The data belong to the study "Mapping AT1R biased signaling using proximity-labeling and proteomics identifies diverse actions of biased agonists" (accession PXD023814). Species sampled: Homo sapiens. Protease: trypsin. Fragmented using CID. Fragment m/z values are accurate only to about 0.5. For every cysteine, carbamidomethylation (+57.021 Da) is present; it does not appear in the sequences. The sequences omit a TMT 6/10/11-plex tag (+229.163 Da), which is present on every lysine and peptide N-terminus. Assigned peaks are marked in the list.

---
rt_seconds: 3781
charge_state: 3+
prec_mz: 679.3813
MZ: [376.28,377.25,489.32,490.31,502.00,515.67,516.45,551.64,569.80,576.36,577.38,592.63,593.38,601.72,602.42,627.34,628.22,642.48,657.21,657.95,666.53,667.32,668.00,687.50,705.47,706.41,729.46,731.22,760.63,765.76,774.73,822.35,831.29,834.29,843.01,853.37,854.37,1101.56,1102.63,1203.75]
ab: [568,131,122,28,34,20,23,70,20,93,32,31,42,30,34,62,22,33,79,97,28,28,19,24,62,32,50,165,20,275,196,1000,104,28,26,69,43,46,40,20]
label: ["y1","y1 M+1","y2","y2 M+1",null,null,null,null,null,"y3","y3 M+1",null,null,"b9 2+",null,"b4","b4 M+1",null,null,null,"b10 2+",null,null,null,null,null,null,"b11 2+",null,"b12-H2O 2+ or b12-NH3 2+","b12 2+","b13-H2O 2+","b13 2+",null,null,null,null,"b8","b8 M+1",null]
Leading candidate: LGNLPYDVTEESIK [0.99]
PTMs: only the fixed ones
Molecular formula: C86[13C]8H152N18[15N]2O29
Bonds covered: 7 of 13
Observed mass: 2035.122 Da
Termini: one end was not made by the enzyme